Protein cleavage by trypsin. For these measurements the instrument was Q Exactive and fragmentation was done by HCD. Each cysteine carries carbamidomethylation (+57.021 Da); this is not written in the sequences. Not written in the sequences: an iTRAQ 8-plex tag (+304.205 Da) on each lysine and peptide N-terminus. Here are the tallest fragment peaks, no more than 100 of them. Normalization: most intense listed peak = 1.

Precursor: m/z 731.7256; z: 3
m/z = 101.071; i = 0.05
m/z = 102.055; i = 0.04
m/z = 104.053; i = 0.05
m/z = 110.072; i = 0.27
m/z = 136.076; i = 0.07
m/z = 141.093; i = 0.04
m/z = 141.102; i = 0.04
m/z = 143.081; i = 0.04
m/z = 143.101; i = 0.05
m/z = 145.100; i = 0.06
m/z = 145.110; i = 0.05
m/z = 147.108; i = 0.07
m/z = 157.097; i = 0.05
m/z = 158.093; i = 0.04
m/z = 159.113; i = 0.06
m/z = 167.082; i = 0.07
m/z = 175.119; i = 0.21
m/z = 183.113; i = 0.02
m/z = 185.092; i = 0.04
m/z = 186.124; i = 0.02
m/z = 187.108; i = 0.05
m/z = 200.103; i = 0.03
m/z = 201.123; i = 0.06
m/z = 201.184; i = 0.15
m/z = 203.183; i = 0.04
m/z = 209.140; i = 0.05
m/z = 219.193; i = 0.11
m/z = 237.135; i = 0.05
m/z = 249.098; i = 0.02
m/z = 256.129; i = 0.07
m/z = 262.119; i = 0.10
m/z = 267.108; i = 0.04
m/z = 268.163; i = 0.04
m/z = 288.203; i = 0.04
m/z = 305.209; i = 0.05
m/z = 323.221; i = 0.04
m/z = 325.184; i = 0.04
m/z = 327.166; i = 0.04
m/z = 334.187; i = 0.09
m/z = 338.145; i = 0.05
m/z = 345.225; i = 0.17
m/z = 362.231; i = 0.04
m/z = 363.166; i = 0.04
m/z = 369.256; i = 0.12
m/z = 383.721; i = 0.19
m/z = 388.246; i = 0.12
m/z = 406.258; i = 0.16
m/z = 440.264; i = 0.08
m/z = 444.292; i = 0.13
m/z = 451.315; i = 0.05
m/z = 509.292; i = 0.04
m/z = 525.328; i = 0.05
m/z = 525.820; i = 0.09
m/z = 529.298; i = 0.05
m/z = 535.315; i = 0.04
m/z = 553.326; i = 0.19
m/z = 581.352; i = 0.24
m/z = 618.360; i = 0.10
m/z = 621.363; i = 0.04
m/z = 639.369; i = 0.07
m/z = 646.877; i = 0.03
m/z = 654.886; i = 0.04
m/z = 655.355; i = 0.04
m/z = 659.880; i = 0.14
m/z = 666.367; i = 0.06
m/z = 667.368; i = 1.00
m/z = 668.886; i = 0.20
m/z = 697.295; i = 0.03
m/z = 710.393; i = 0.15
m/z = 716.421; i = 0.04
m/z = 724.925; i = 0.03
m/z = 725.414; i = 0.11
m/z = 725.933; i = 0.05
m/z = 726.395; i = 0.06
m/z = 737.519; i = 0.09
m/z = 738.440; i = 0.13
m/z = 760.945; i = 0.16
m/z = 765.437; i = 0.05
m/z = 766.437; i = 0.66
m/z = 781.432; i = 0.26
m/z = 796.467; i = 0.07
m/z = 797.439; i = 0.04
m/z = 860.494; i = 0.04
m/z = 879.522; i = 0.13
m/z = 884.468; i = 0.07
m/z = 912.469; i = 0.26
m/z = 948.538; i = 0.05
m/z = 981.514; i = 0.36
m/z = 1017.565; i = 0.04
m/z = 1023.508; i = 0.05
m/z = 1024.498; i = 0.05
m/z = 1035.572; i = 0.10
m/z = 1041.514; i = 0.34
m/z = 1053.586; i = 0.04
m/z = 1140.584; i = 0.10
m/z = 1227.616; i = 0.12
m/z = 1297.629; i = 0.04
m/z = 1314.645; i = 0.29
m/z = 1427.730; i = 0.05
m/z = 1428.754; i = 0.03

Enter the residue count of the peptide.
17 residues in total.

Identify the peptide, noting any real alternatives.
1. TFNVISSVEMAEHVGIR - 99%

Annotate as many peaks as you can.
102.055 imm. E; 104.053 imm. M; 110.072 imm. H; 157.097 VG internal; 158.093 y1-NH3; 159.113 SV-CO internal; 175.119 y1; 183.113 IS-H2O internal; 187.108 SV internal; 201.123 IS internal; 209.140 HV-CO internal; 237.135 HV internal; 249.098 EH-H2O internal; 262.119 FN internal; 267.108 EH internal; 288.203 y2; 338.145 AEH internal; 345.225 y3; 406.258 b1; 444.292 y4; 525.328 a2; 535.315 b2-H2O; 553.326 b2; 581.352 y5; 667.368 b3; 710.393 y6; 738.440 a4; 766.437 b4; 781.432 y7; 879.522 b5; 912.469 y8; 948.538 b6-H2O; 1023.508 y9-H2O; 1035.572 b7-H2O; 1041.514 y9; 1053.586 b7; 1140.584 y10; 1227.616 y11; 1297.629 y12-NH3; 1314.645 y12; 1427.730 y13

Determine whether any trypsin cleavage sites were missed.
Missed sites: 0.

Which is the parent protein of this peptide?
sphingolipid C(9)-methyltransferase (PCOR1329_LOCUS10257, A0ABN9QDN5, Prorocentrum cordatum), residues 254 to 270 (not unique: other genes encoding it, 1).

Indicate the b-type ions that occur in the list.
b1, b2, b3, b4, b5 and b7.